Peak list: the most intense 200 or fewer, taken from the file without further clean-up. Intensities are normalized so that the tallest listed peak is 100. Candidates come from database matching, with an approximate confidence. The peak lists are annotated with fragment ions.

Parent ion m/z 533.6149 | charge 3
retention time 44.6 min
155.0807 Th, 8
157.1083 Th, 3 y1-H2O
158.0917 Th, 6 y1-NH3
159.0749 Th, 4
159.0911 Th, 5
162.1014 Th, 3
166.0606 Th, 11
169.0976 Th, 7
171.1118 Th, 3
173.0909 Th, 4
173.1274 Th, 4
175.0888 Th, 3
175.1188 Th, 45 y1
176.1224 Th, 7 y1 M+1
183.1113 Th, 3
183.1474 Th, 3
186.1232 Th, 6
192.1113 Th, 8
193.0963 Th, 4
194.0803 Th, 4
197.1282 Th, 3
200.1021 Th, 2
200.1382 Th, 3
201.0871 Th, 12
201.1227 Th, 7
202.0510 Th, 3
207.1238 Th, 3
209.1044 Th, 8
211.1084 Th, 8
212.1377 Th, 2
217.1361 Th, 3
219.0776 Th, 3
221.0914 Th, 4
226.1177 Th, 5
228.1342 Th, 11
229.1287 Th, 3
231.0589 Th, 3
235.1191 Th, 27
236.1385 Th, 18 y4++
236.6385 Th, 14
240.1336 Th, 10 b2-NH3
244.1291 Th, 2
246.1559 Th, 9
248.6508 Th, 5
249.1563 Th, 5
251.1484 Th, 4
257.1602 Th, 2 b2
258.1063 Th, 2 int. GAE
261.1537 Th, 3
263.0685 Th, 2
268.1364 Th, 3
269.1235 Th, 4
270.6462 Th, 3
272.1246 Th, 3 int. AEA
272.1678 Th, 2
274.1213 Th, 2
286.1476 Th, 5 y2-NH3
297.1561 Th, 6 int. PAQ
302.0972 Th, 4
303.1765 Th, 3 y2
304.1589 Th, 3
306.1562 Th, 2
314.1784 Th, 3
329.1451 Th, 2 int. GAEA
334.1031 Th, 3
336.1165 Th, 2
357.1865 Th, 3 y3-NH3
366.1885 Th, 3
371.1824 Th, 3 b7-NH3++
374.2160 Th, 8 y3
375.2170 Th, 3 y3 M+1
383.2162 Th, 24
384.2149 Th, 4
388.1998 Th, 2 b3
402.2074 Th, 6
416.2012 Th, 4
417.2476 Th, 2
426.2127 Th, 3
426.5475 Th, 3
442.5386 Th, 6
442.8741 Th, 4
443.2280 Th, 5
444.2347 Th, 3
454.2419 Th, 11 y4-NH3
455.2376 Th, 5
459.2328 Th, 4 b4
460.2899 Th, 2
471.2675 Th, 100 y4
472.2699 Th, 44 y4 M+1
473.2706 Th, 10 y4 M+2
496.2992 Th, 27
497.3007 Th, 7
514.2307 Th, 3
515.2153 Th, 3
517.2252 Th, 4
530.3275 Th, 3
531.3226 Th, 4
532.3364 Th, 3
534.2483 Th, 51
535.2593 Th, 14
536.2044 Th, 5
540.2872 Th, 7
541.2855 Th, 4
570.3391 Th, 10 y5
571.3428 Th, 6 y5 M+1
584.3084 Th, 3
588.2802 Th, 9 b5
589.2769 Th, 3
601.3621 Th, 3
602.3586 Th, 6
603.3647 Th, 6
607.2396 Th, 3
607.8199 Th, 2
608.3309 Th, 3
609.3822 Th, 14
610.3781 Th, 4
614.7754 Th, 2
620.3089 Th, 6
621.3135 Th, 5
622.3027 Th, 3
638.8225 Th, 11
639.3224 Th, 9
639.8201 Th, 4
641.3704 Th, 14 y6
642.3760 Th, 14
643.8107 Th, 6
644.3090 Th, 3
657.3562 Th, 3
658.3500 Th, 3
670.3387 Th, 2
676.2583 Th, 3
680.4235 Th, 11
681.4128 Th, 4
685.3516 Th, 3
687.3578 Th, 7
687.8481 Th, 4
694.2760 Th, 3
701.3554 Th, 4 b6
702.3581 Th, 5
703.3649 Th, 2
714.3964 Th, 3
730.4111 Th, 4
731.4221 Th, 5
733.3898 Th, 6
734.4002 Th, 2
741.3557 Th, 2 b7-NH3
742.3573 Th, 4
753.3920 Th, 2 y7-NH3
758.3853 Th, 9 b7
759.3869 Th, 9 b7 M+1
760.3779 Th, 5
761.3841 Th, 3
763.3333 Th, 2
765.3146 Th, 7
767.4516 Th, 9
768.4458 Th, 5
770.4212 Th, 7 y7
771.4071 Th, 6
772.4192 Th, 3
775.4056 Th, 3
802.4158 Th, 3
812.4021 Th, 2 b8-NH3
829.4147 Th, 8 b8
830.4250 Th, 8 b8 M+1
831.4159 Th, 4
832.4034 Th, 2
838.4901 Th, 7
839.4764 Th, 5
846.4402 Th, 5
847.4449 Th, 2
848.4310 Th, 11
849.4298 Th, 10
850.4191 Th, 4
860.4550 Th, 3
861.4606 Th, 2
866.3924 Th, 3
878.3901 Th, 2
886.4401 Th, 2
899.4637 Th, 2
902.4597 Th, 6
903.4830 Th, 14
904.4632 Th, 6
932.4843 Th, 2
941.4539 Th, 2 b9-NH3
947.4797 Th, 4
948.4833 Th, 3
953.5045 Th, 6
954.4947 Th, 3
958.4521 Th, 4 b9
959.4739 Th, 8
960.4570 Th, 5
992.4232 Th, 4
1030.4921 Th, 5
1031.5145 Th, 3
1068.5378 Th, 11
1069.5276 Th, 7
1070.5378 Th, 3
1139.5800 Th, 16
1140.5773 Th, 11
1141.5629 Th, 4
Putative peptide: AK[Carbamidomethyl]MAELGAEAVPAQR
Chance of being right: 45%
Lower-ranked matches: [Carbamidomethyl]-AKMAELGAEAVPAQR (30%)
Localization is not certain.
Measured neutral mass: 1597.823 Da

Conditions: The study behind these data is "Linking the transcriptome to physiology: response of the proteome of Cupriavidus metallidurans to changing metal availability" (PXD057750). Sample: Cupriavidus metallidurans CH34. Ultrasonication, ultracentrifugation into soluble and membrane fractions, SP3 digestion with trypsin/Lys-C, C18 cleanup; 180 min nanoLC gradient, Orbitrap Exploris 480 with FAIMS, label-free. Sample conditions: medium: Tris-buffered mineral salt medium with sodium gluconate. The digest was prepared with trypsin. Setup: Orbitrap Exploris 480, HCD.